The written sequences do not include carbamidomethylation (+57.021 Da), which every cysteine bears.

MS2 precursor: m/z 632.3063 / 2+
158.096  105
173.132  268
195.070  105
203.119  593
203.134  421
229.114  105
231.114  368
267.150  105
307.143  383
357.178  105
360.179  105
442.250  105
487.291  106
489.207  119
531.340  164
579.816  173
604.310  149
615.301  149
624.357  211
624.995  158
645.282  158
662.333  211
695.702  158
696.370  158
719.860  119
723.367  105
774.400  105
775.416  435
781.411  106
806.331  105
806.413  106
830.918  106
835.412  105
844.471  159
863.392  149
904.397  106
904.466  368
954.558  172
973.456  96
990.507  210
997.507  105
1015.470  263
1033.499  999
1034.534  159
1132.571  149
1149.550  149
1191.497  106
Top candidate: MVEELNQICK
Reliability: 99%
Calculated monoisotopic mass: 1262.5999 Da | Explained intensity: 44% | Cleavages seen: 6 of 9 | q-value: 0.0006 | Measured neutral mass: 1262.598 Da | Residues whose order the peaks leave open: N6-I8, C9-K10
Fragment ions:
m/z 1033.499: y8
m/z 203.119: a2
m/z 775.416: y6
m/z 307.143: y2
m/z 231.114: b2
m/z 904.466: y7
m/z 1015.470: y8-H2O
m/z 662.333: y5
m/z 1132.571: y9
m/z 489.207: b4
m/z 357.178: internal ELN

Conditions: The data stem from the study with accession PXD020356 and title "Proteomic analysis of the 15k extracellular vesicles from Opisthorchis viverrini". Taxon: Opisthorchis viverrini. Recorded for this sample: material: extracellular vesicles pelleting at 15,000 g (microvesicles); extract: EV cargo (luminal) proteins. Digest: trypsin. MS/MS acquired on TripleTOF 6600.